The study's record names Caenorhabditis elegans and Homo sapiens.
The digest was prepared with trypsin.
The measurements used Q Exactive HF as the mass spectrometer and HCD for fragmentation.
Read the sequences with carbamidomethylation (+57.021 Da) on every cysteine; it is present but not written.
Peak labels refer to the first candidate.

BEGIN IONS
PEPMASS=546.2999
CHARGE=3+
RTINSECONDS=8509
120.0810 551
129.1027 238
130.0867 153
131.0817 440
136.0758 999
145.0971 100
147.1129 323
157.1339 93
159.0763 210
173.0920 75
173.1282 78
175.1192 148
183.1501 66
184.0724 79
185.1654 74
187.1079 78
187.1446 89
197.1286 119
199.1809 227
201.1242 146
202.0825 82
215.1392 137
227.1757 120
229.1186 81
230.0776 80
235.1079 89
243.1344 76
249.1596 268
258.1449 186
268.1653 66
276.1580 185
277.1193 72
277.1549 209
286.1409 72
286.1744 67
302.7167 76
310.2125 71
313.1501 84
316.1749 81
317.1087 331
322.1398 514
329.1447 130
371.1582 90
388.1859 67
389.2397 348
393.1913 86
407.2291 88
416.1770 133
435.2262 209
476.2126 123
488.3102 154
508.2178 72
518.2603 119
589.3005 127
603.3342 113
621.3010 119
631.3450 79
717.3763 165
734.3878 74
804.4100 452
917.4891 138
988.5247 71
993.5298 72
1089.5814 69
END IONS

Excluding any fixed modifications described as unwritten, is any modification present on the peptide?
No.

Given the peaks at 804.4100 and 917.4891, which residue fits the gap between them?
Gap of 113.0791 observed, consistent with residue mass 113.0841 for leucine or isoleucine (L/I).

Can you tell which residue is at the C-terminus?
K = lysine.

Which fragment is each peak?
147.1129 (y1 +K), 276.1580 (y2 +E), 389.2397 (y3 +L), 488.3102 (y4 +V), 603.3342 (y5 +D), 717.3763 (y6 +N), 804.4100 (y7 +S), 917.4891 (y8 +L), 988.5247 (y9 +A), 1089.5814 (y10 +T), 159.0763 (b2 +SA), 322.1398 (b3 +Y), 435.2262 (b4 +L), 129.1027 (y1-H2O), 130.0867 (y1-NH3), 258.1449 (y2-H2O), 631.3450 (b6-H2O), 131.0817 (a2), 407.2291 (a4), 145.0971 (int TA-CO), 173.0920 (int TA), 173.1282 (int LS-CO), 184.0724 (int SN-H2O), 187.1446 (int IT-CO), 197.1286 (int IT-H2O), 199.1809 (int LI-CO), 201.1242 (int LS), 202.0825 (int SN), 215.1392 (int IT), 227.1757 (int LI), 230.0776 (int ND), 235.1079 (int AY), 243.1344 (int LE), 249.1596 (int YL-CO), 268.1653 (int ITA-H2O), 277.1549 (int YL), 286.1744 (int ITA), 317.1087 (int SND), 329.1447 (int NDV), 416.1770 (int SNDV), 136.0758 (imm(Y))

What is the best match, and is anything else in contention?
SAYLITALSNDVLEK
Match probability: 0.99
Other candidates: none

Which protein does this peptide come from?
IgGFc_binding domain-containing protein (dod-19, O61874, Caenorhabditis elegans), residues 92 to 106.

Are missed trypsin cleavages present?
Zero.

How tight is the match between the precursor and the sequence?
Referenced to the computed m/z of 546.2979, the error is +3.6 ppm.

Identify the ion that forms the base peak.
Assignment for m/z 136.0758: imm(Y), i.e. the immonium ion of tyrosine.